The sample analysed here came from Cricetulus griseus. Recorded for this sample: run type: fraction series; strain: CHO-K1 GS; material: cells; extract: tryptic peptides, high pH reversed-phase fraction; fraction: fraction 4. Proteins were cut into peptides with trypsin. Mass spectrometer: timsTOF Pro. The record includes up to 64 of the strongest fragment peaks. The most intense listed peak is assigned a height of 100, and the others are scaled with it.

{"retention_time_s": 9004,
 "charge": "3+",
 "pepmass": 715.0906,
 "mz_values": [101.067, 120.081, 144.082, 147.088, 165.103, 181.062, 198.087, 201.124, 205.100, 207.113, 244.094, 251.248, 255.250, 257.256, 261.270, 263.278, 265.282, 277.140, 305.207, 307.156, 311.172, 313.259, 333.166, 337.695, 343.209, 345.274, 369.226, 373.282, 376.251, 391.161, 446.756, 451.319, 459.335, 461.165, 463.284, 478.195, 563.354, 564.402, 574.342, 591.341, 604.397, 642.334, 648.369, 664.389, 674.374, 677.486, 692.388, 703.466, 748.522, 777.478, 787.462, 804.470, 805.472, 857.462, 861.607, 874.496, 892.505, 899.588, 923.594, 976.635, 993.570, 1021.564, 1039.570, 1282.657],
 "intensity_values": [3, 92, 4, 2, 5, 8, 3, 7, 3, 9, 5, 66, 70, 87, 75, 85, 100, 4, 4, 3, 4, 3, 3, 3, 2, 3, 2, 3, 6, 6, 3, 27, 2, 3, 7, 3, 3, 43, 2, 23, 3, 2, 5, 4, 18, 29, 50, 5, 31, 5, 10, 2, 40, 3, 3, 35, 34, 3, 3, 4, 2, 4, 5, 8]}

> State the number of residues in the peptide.
It contains 14 residues.

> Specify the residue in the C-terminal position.
Lysine, K.

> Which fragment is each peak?
y1 +K(+304.21) (451.319) | y2 +L (564.402) | y3 +L (677.486) | y4 +A (748.522) | y5 +I (861.607) | y6 +D (976.635) | b1 +(+304.21)-A (376.251) | b2 +S (463.284) | b3 +Q (591.341) | b4 +T (692.388) | b5 +L (805.472) | b6 +S (892.505) | b7 +F (1039.570) | b9 +QD (1282.657) | b4-H2O (674.374) | b5-H2O (787.462) | b6-H2O (874.496) | b7-H2O (1021.564) | a4 (664.389) | a5 (777.478) | internal LS (201.124) | internal QD (244.094) | internal FQD (391.161) | internal SFQD (478.195) | imm. F (120.081)

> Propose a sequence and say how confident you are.
(+304.21)-ASQTLSFQDIALLK(+304.21)
Confidence: 0.99

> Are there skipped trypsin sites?
None present.

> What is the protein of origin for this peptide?
ATP-dependent RNA helicase DHX29 (DHX29, A0A061IH80), residues 1203 to 1216.

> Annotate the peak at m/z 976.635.
The peak at m/z 976.635 is y6: the last 6 residues (DIALLK), charge 1+.

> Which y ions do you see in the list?
y1, y2, y3, y4, y5 and y6.